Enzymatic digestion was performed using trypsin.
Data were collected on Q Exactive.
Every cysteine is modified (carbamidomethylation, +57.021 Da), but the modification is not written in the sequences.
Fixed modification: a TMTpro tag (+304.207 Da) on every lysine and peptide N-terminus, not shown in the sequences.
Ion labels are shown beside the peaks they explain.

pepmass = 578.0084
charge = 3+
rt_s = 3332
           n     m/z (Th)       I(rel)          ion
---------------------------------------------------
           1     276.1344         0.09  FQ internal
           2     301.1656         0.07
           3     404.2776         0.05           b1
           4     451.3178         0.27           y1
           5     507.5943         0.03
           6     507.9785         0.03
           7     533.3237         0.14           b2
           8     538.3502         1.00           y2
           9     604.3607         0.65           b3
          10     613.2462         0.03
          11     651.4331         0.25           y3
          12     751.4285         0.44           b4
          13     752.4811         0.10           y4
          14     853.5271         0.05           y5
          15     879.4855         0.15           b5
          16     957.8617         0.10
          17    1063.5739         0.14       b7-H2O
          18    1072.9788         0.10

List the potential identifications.
VEAFQTTISK
Estimated probability: 0.99

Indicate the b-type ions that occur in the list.
b1, b2, b3, b4 and b5.

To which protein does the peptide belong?
Proteasome activator complex subunit 2 (PSME2, Q9UL46), residues 157 to 166.